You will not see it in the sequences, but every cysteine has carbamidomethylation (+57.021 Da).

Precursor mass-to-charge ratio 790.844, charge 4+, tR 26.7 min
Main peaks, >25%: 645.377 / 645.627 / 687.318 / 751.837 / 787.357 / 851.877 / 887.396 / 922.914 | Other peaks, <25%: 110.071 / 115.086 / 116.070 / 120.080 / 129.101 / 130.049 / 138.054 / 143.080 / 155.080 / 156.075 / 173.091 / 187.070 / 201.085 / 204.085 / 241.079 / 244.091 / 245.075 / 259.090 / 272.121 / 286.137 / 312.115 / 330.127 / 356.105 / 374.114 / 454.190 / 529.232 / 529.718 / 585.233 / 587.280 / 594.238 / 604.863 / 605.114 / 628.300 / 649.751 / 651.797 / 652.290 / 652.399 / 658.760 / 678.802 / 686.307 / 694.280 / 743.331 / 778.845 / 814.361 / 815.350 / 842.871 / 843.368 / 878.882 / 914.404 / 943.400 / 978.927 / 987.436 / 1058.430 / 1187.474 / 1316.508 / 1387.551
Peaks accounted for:
587.28: y10++
651.80: y11++
687.32: y12++
751.84: y13++
787.36: y14++
851.88: y15++
887.40: y16++
922.91: y17++
987.44: y18++
244.09: b3
529.23: b5
628.30: b6
814.36: b8
943.40: b9
1058.43: b10
529.72: b10++
1187.47: b11
594.24: b11++
1316.51: b12
658.76: b12++
1387.55: b13
694.28: b13++
678.80: y12-NH3++
743.33: y13-NH3++
778.85: y14-NH3++
842.87: y15-H2O++
843.37: y15-NH3++
878.88: y16-NH3++
914.40: y17-NH3++
978.93: y18-NH3++
585.23: b11-H2O++
649.75: b12-H2O++
115.09: AA-CO internal
143.08: AA internal
173.09: EA-CO internal
187.07: GE internal
201.09: EA internal
241.08: EE-H2O internal
245.08: ED internal
259.09: EE internal
272.12: EAA internal
286.14: VGE internal
312.12: EEA-H2O internal
330.13: EEA internal
356.11: EED-H2O internal
374.11: EED internal
Ranked matches:
* GGEERVGEEDEEAAEAEAEAEEAERARQN (prob. 0.99)
Molecular formula: C123H194N40O58
Order not shown by the fragments: G1-E3, E4-R5, G7-E8, A20-N29

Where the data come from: The biological source of the sample is Homo sapiens. Sample details: material: urine; clinical group: healthy; extract: endogenous peptide fraction (ultrafiltrate); fraction: fraction 7-9; method: LC-MS/MS, Q Exactive. The experiment used HCD for fragmentation.